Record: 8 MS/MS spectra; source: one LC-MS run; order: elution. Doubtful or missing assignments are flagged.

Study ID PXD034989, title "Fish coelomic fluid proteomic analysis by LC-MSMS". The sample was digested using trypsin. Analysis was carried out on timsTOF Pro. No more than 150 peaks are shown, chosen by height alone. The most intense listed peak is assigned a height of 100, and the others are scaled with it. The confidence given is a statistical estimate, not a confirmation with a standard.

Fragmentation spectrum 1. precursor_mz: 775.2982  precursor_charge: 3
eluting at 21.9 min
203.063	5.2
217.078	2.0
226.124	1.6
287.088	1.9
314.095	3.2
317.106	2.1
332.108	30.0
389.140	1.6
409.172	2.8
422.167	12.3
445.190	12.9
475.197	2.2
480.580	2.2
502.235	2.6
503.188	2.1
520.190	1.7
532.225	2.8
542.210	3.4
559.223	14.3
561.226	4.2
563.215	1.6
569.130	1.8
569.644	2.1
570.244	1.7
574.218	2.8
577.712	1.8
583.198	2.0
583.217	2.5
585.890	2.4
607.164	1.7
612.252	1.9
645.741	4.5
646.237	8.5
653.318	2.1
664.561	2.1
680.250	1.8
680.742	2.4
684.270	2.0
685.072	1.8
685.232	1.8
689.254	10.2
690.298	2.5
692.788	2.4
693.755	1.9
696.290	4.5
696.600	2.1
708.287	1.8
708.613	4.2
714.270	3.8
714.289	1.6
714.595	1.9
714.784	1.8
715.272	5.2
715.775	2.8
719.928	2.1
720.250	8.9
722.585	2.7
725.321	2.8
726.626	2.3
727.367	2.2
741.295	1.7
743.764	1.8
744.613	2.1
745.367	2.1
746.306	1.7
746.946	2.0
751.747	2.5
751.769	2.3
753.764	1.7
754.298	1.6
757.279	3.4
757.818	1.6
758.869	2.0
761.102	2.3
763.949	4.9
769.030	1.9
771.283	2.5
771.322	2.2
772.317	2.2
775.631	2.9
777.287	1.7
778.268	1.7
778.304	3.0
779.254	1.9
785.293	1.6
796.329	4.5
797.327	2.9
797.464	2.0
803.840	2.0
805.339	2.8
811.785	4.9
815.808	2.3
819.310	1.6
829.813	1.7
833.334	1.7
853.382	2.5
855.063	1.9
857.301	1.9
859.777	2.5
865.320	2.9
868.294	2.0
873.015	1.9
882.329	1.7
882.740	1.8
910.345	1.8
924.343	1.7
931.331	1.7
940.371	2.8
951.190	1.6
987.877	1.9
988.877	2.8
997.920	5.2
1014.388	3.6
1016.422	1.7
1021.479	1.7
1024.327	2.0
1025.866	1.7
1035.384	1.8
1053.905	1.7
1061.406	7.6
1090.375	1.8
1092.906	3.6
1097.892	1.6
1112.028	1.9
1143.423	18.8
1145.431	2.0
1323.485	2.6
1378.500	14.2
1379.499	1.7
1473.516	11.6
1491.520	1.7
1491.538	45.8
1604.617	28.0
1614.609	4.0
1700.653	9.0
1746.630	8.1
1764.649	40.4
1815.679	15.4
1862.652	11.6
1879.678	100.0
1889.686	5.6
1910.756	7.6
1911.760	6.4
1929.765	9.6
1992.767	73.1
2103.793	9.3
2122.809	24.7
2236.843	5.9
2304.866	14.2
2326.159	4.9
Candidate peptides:
1. SDELDC(cam)LNSM(ox)EGC(cam)THHC(cam)DK [0.99]
Bond coverage: 14 of 18
Stretches of unproven order: G12-T14, C17-K19
What each peak is: 203.063 [b2+], 314.095 [b3-H2O+], 332.108 [b3+], 422.167 [y3+], 445.190 [b4+], 475.197 [int. C(cam)LNS], 502.235 [int. LDC(cam)L], 503.188 [int. DC(cam)LN], 542.210 [b5-H2O+], 559.223 [y4+], 563.215 [y9-H2O++], 645.741 [y10++], 680.250 [y11-H2O++], 680.742 [y11-NH3++], 689.254 [y11++], 696.290 [y5+], 720.250 [b6+], 805.339 [a7+], 833.334 [b7+], 931.331 [y15-H2O++], 987.877 [y16-H2O++], 1014.388 [y8+], 1061.406 [y17++], 1143.423 [y9+], 1473.516 [y12-H2O+], 1491.538 [y12+], 1604.617 [y13+], 1700.653 [y14-CH4SO+], 1746.630 [y14-H2O+], 1764.649 [y14+], 1815.679 [y15-CH4SO+], 1862.652 [y15-NH3+], 1879.678 [y15+], 1992.767 [y16+], 2103.793 [y17-H2O+], 2236.843 [y18+]

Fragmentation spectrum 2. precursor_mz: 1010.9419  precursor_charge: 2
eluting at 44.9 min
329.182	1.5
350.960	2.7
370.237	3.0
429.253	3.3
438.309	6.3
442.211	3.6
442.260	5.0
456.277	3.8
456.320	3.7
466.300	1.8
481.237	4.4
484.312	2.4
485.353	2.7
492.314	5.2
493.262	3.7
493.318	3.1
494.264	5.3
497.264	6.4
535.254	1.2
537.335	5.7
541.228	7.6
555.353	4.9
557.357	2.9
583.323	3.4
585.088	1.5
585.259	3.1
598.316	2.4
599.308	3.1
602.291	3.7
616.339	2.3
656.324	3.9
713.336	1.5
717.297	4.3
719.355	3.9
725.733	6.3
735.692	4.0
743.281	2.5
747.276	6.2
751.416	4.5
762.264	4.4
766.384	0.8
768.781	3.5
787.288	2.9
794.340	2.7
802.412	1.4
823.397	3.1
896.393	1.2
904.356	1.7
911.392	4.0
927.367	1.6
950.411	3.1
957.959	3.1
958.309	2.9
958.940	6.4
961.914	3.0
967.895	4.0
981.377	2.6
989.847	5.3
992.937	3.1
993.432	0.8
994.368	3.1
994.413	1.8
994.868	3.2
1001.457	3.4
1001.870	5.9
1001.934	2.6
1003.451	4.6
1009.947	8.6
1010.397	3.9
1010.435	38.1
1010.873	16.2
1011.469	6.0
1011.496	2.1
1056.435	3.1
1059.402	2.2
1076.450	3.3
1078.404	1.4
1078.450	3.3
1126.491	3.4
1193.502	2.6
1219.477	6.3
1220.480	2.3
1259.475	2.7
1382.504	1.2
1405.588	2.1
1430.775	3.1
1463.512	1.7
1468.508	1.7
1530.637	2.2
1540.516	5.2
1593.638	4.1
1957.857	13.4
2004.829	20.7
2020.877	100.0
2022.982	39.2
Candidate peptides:
1. LSQVSTWM(ox)DEDGYSASTK [0.90]
Bond coverage: 5 of 17
Stretches of unproven order: L1-Q3, S5-W7, M8-G12, S14-K18
What each peak is: 329.182 [b3+], 493.262 [y5+], 598.316 [b6-H2O+], 599.308 [b6-NH3+], 656.324 [y6+], 802.412 [b7+], 1001.934 [p-H2O++], 1219.477 [y11+], 1220.480 [y11+ iso1], 1593.638 [y14+], 2020.877 [p+]

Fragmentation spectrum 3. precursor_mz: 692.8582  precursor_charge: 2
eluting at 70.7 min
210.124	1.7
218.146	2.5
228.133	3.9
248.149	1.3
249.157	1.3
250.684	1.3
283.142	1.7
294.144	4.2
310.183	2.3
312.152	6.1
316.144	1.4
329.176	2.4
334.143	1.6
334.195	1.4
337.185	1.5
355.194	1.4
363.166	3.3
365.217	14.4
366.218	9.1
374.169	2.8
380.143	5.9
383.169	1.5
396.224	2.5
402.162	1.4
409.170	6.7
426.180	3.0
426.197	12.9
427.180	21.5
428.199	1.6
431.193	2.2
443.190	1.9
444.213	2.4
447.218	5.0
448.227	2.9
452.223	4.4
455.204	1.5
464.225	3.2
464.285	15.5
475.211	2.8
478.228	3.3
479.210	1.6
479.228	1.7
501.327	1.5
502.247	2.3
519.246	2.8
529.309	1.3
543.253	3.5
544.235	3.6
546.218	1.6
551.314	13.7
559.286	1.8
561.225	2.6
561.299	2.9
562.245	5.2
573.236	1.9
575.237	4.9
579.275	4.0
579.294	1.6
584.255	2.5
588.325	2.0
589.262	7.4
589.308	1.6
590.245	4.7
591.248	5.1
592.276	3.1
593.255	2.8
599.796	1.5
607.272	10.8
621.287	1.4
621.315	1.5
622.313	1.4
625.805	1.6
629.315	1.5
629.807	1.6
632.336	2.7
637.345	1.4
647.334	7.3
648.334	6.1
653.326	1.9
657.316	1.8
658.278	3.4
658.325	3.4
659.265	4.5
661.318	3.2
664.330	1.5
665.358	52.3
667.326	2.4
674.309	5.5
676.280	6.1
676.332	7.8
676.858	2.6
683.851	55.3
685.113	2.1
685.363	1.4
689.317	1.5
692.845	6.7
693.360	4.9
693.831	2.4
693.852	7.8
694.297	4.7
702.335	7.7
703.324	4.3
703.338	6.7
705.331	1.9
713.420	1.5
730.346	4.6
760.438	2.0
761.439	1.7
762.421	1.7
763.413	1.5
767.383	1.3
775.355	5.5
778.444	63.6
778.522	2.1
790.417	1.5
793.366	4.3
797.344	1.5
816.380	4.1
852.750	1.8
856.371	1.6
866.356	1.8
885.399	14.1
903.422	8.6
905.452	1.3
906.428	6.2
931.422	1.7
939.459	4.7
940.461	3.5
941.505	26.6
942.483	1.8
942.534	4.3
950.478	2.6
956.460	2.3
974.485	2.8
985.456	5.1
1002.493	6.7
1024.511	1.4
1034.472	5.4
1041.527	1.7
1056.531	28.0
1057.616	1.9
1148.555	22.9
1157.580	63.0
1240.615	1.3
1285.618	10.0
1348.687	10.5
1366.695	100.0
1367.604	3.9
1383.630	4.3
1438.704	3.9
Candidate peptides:
1. QVTDYLNSVFAK [0.99]
Bond coverage: 9 of 11
Stretches of unproven order: Q1-V2, A11-K12
What each peak is: 210.124 [b2-H2O+], 218.146 [y2+], 228.133 [b2+], 312.152 [b3-NH3+], 329.176 [b3+], 365.217 [y3+], 380.143 [int. TDY], 426.197 [b4-H2O+], 427.180 [b4-NH3+], 444.213 [b4+], 464.285 [y4+], 478.228 [int. YLNS], 479.210 [int. VTDY], 479.228 [int. YLNS iso1], 551.314 [y5+], 579.275 [a5+], 579.294 [y10++], 589.262 [b5-H2O+], 590.245 [b5-NH3+], 607.272 [b5+], 665.358 [y6+], 683.851 [p-H2O++], 702.335 [b6-H2O+], 703.324 [b6-NH3+], 703.338 [b6-H2O+ iso1], 760.438 [y7-H2O+], 761.439 [y7-H2O+ iso1], 778.444 [y7+], 816.380 [b7-H2O+], 903.422 [b8-H2O+], 941.505 [y8+], 1002.493 [b9-H2O+], 1056.531 [y9+], 1157.580 [y10+]

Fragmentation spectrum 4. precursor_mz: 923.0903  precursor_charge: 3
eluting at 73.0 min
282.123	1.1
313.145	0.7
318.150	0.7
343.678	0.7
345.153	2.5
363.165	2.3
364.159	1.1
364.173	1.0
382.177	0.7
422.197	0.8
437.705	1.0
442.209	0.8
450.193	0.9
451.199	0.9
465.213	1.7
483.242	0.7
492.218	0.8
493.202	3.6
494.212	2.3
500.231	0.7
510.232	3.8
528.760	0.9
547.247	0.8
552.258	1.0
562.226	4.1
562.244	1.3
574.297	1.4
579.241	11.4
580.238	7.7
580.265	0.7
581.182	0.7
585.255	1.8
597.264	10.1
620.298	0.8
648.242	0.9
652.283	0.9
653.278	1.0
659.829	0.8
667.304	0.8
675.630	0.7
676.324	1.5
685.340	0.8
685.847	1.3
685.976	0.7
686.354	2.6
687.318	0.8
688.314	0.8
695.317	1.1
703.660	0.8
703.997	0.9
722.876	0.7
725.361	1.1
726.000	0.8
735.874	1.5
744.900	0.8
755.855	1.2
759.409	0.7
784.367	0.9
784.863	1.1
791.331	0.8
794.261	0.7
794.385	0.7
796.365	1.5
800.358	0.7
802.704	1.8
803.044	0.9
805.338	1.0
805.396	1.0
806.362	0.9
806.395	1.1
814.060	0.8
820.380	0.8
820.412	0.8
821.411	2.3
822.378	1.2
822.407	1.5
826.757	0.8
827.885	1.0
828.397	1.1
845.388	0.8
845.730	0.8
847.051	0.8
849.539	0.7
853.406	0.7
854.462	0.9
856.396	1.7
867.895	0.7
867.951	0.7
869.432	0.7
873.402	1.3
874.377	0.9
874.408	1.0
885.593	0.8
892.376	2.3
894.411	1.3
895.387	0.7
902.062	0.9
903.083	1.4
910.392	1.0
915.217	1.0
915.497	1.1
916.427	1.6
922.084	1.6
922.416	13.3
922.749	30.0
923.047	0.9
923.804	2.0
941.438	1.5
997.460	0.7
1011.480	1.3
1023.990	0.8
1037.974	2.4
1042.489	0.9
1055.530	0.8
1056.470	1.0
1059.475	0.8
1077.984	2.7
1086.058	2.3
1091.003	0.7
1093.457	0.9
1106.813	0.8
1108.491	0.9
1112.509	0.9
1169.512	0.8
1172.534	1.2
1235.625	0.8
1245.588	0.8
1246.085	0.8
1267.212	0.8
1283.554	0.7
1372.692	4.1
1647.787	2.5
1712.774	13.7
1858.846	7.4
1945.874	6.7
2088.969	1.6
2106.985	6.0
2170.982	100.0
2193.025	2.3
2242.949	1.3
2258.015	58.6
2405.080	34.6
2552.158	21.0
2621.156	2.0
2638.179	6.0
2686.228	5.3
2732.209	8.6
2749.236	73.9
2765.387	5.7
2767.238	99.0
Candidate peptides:
1. QSFFSPQSFGSGELVC(cam)GERPM(ox)FEK [0.90]
Bond coverage: 13 of 23
Stretches of unproven order: Q1-S2, P6-Q7, E13-V15, C16-R19, P20-E23
What each peak is: 345.153 [b3-H2O+], 363.165 [b3+], 382.177 [int. SFF], 492.218 [b4-H2O+], 493.202 [b4-NH3+], 510.232 [b4+], 585.255 [y9++], 597.264 [b5+], 667.304 [y5+], 755.855 [y12++], 759.409 [y6-CH4SO+], 784.367 [y13++], 784.863 [y13++ iso1], 794.385 [a7+], 805.338 [b7-NH3+], 805.396 [y6-H2O+], 806.395 [y6-NH3+], 822.378 [b7+], 827.885 [y14++], 856.396 [y15++], 892.376 [b8-NH3+], 1056.470 [b9+], 1091.003 [b20-NH3++], 1169.512 [y9+], 1858.846 [y16+], 1945.874 [y17+], 2106.985 [y19-CH4SO+], 2170.982 [y19+], 2258.015 [y20+], 2405.080 [y21+], 2552.158 [y22+], 2621.156 [b23+], 2767.238 [p+]

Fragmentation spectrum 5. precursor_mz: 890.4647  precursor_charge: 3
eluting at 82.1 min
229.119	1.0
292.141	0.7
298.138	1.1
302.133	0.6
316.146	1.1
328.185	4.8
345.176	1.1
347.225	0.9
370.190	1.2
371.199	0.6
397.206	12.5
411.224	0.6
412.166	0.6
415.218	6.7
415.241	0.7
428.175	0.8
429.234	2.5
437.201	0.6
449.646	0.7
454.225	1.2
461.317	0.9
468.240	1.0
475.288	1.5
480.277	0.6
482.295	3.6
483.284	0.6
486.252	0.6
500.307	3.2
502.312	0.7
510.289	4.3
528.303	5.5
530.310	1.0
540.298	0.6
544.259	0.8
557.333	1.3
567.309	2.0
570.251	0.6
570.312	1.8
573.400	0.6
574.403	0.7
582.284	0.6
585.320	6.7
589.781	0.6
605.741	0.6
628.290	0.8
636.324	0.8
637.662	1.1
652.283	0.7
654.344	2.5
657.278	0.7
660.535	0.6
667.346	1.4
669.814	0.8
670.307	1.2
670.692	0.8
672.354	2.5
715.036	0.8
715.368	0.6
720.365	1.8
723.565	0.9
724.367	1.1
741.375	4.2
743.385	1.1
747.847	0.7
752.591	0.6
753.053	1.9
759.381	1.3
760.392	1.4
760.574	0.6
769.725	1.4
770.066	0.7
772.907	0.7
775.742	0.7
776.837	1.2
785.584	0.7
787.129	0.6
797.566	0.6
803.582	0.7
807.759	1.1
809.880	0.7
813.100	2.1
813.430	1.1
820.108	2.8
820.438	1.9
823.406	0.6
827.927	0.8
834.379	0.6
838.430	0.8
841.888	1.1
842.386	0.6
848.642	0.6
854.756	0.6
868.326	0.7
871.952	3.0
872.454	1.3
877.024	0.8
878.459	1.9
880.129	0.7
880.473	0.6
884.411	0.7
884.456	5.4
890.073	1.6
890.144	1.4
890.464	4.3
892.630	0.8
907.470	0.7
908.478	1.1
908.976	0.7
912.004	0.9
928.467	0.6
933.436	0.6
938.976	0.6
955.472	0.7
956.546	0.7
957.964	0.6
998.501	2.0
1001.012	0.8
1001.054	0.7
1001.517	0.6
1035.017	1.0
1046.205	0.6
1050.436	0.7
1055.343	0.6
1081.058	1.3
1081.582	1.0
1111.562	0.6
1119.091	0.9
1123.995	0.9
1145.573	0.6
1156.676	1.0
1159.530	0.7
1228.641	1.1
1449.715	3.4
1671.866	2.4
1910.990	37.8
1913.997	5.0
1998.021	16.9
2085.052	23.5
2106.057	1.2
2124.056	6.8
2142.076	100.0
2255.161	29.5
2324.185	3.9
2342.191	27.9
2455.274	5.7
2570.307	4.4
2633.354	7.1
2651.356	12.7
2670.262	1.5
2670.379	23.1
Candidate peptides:
1. VDLSLGSSPAAQNDNHEITFLILSK [0.90]
Bond coverage: 13 of 24
Stretches of unproven order: Q12-F20, L23-K25
What each peak is: 229.119 [int. DL], 298.138 [int. DLS-H2O], 316.146 [int. DLS], 328.185 [b3+], 345.176 [int. SLGS], 347.225 [y3+], 397.206 [b4-H2O+], 415.218 [b4+], 429.234 [int. DLSL], 475.288 [int. ITFL], 500.307 [a5+], 510.289 [b5-H2O+], 528.303 [b5+], 567.309 [b6-H2O+], 573.400 [y5+], 585.320 [b6+], 654.344 [b7-H2O+], 672.354 [b7+], 741.375 [b8-H2O+], 759.381 [b8+], 827.927 [y14-NH3++], 838.430 [b9-H2O+], 871.952 [y15++], 872.454 [y15++ iso1], 884.456 [p-H2O+++], 890.464 [p+++], 907.470 [y16++], 1671.866 [y14+], 1910.990 [y17+], 1998.021 [y18+], 2085.052 [y19+], 2124.056 [y20-H2O+], 2142.076 [y20+], 2255.161 [y21+], 2324.185 [y22-H2O+], 2342.191 [y22+], 2455.274 [y23+], 2570.307 [y24+]

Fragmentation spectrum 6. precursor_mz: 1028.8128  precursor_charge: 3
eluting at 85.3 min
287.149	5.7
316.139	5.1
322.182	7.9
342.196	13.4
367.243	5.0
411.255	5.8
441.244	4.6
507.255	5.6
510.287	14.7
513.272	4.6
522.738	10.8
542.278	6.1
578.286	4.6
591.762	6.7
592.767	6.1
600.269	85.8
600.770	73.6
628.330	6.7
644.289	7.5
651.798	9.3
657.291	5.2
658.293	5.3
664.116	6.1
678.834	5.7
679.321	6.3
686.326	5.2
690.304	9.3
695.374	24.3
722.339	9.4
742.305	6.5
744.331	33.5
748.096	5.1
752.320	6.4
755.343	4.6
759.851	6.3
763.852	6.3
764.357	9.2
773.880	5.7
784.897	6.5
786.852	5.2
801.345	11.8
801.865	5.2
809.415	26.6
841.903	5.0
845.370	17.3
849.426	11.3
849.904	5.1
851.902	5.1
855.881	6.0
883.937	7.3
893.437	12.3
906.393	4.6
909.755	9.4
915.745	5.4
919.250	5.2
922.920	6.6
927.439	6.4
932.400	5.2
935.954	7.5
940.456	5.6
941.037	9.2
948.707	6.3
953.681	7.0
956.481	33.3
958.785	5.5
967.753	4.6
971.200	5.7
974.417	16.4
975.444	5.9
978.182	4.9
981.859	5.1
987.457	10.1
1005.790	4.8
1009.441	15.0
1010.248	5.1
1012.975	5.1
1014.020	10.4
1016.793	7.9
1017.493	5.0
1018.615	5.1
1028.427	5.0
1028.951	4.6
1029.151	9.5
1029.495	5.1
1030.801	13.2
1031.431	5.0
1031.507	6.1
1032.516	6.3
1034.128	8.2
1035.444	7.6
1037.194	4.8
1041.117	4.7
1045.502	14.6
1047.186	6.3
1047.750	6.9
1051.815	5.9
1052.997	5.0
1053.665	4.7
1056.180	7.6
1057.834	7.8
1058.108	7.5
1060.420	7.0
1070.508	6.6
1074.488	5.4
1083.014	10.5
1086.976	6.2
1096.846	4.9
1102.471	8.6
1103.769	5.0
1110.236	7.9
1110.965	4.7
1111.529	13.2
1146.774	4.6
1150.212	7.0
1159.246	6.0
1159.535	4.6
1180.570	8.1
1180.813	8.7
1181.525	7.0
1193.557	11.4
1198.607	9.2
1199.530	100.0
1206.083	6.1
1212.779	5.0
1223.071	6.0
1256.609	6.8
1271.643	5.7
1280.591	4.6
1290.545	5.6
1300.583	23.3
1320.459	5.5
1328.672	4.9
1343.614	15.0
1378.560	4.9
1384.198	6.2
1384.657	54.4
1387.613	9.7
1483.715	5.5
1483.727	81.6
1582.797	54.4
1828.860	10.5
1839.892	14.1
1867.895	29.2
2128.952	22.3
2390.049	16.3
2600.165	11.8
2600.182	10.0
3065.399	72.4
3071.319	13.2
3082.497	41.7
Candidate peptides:
1. LDLPAGQNFGGWQVVDSTPQETSDGYFR [0.99]
Bond coverage: 21 of 27
Stretches of unproven order: L1-L3, P4-A5, G6-Q7, F27-R28
What each peak is: 322.182 [y2+], 342.196 [b3+], 510.287 [b5+], 542.278 [y4+], 591.762 [y10-NH3++], 600.269 [y10++], 600.770 [y10++ iso1], 657.291 [y5+], 695.374 [b7+], 744.331 [y6+], 801.345 [y14++], 809.415 [b8+], 845.370 [y7+], 906.393 [y16-NH3++], 956.481 [b9+], 974.417 [y8+], 1070.508 [b11+], 1102.471 [y9+], 1181.525 [y10-H2O+], 1199.530 [y10+], 1256.609 [b12+], 1300.583 [y11+], 1384.657 [b13+], 1387.613 [y12+], 1483.727 [b14+], 1582.797 [b15+], 1828.860 [y16+], 1867.895 [b18-H2O+], 2128.952 [y19+], 2390.049 [y21+], 2600.182 [b25+]

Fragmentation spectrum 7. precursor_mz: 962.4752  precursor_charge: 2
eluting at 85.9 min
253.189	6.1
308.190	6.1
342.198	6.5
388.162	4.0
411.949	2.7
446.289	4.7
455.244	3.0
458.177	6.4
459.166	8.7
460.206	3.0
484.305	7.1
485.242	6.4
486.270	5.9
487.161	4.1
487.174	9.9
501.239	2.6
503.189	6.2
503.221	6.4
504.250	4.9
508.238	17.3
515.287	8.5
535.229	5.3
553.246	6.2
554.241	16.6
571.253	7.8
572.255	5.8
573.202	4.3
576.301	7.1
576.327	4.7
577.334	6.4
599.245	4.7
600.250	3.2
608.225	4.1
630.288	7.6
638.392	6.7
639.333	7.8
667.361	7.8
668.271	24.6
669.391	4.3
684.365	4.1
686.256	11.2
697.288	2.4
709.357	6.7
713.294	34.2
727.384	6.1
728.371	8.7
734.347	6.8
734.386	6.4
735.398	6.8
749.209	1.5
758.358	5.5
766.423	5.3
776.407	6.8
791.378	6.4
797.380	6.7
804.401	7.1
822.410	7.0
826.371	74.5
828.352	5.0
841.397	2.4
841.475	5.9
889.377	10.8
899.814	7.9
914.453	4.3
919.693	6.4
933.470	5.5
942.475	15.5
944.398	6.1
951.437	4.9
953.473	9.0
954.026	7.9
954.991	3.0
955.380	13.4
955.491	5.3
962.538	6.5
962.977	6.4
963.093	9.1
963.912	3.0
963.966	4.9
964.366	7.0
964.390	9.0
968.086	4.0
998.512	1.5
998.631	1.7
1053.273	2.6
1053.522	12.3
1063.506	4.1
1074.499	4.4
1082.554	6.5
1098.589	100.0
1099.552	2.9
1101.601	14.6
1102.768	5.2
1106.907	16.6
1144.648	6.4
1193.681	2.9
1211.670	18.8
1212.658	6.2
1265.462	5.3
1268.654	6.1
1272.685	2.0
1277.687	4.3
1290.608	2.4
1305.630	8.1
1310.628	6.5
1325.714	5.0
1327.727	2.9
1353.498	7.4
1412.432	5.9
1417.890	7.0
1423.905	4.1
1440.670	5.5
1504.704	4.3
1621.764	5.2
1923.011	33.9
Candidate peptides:
1. (pyro)-QVDC(cam)LNLPPAVFTNPQK [0.90]
Bond coverage: 5 of 16
Protein: Uncharacterized protein (GSONMT00038941001, A0A060WT85)
Stretches of unproven order: Q1-L5, P8-V11, F12-T13, N14-K17
What each peak is: 388.162 [int. C(cam)LN], 486.270 [y4+], 503.189 [int. DC(cam)LN], 571.253 [a5+], 572.255 [a5+ iso1], 599.245 [b5+], 600.250 [b5+ iso1], 713.294 [b6+], 734.386 [y6+], 826.371 [b7+], 953.473 [p-H2O++], 1074.499 [b10-NH3+], 1098.589 [y10+], 1211.670 [y11+], 1325.714 [y12+]

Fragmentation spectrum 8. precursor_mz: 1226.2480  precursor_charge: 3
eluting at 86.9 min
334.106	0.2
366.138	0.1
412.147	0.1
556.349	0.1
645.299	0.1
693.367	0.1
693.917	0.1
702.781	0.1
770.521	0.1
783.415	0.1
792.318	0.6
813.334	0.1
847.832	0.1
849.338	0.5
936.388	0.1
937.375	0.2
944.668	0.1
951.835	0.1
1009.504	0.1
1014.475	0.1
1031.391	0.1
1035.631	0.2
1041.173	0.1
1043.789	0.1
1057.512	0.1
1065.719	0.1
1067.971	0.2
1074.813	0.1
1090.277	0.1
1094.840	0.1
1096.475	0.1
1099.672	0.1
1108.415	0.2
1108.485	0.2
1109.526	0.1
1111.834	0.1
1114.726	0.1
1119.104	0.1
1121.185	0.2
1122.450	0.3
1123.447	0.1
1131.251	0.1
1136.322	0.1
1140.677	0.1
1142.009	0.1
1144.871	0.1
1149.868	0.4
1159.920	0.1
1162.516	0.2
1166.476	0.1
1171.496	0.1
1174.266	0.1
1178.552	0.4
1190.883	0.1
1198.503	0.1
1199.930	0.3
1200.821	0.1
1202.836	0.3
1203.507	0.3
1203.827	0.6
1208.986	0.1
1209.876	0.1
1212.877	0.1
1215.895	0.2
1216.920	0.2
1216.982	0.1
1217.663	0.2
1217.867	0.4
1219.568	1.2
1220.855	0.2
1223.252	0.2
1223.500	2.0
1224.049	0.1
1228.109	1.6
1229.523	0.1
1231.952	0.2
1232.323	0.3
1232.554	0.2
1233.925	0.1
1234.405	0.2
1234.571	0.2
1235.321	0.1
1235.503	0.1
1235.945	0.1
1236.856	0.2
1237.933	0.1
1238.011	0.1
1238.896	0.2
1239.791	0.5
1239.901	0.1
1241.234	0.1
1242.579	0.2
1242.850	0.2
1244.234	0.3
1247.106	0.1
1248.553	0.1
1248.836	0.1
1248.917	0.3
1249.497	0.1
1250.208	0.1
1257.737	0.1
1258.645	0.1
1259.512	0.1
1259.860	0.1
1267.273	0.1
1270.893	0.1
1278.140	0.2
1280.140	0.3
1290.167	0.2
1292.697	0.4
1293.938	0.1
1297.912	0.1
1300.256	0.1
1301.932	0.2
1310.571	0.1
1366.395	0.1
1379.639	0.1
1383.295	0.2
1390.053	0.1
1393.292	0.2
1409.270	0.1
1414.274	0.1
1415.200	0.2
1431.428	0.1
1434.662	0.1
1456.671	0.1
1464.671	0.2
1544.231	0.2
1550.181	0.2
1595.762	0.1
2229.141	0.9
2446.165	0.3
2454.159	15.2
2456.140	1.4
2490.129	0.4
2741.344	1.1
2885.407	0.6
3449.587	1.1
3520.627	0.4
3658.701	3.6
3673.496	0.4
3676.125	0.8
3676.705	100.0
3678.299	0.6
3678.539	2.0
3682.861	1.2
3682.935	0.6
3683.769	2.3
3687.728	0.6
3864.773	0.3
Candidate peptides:
1. GVATC(cam)TSDGSWTPEPLC(cam)EEITC(cam)DKPDILNAVIK [0.60]
What each peak is: 693.367 [y12++], 770.521 [y7+], 792.318 [b8+], 849.338 [b9+], 936.388 [b10+], 1009.504 [y17++], 1057.512 [y18-NH3++], 1122.450 [b11+], 1123.447 [b11+ iso1], 1223.500 [b12+], 1278.140 [y22++], 1544.231 [y27++], 2741.344 [y23+], 2885.407 [y25+], 3449.587 [y30+], 3520.627 [y31+], 3676.705 [p+]